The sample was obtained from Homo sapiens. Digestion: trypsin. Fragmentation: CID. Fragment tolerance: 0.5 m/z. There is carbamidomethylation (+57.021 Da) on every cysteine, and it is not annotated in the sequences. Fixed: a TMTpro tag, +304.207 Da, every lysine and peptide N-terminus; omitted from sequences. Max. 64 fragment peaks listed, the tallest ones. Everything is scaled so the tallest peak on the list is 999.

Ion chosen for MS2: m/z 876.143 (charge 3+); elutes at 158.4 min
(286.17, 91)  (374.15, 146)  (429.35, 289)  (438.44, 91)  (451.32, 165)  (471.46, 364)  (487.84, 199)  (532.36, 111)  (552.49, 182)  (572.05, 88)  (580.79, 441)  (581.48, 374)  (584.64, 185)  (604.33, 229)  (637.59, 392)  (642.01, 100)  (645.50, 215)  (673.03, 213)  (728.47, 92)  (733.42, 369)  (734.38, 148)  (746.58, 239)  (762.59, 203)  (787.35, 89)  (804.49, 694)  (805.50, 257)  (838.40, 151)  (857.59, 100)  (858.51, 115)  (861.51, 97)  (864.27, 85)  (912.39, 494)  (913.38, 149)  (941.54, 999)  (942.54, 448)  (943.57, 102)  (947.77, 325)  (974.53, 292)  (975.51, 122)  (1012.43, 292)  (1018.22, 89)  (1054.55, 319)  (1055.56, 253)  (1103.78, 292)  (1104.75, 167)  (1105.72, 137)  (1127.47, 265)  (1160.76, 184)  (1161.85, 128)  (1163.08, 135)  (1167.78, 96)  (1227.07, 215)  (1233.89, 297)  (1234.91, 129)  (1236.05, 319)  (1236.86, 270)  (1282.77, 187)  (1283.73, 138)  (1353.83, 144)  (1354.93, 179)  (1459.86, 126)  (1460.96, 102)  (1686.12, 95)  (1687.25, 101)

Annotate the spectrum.
y5 604.33, y6 733.42, y7 804.49, y8 941.54, y8²⁺ 471.46, y9 1054.55, y10 1167.78, y10²⁺ 584.64, y11 1282.77, y11²⁺ 642.01, y12 1353.83, y14²⁺ 762.59, b2 532.36, b3 645.50, b4 746.58, b5²⁺ 438.44, b6 974.53, b7 1103.78, b7²⁺ 552.49, b8 1160.76, b9²⁺ 637.59, b10²⁺ 673.03, b11 1459.86, b13 1686.12, b14²⁺ 912.39, b15²⁺ 947.77, b16²⁺ 1012.43, b18²⁺ 1127.47, b19²⁺ 1163.08, b20²⁺ 1227.07, y2-NH3 286.17, b4-H2O 728.47, b5-H2O 857.59, b5-NH3 858.51, b12²⁺ or y7-NH3 787.35, y6 iso1 734.38, y7 iso1 805.50, y8 iso1 942.54, b6 iso1 975.51, y9 iso1 1055.56, b7 iso1 1104.75, b8 iso1 1161.85, y11 iso1 1283.73, b11 iso1 1460.96, b13 iso1 1687.25

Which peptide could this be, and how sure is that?
LNLTEVEGLADLIHAETEAQR [very strong, 99%]

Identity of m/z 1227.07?
Identity of m/z 1227.07: b20²⁺ - the first 20 residues (LNLTEVEGLADLIHAETEAQ), charge 2+.

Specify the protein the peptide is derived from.
5-taurinomethyluridine-[tRNA] synthase subunit GTPB3, mitochondrial (GTPBP3, Q969Y2), residues 153 to 173.

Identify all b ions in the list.
b2, b3, b4, b5, b6, b7, b8, b9, b10, b11, b13, b14, b15, b16, b18, b19 and b20.

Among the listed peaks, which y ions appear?
y5, y6, y7, y8, y9, y10, y11, y12 and y14.